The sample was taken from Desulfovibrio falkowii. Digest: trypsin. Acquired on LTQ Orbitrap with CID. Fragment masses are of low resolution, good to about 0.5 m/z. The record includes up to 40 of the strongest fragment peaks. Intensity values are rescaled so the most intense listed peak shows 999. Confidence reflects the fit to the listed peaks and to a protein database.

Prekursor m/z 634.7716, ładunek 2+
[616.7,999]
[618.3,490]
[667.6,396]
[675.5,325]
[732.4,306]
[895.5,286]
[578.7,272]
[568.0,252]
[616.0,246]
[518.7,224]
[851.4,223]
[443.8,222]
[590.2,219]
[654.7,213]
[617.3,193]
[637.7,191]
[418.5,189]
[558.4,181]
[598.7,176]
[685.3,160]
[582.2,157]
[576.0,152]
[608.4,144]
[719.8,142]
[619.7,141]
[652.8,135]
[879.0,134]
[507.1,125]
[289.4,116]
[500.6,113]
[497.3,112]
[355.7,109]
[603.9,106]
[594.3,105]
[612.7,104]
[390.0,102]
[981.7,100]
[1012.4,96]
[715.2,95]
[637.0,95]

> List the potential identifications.
1. EDEYGGSLENR	99%

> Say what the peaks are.
289.4 y2, 594.3 b5, 618.3 y5, 675.5 y6, 732.4 y7, 851.4 b8, 895.5 y8

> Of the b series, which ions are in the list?
b5 and b8.

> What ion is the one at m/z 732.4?
The m/z 732.4 peak is y7, meaning the last 7 residues (GGSLENR), charge 1+.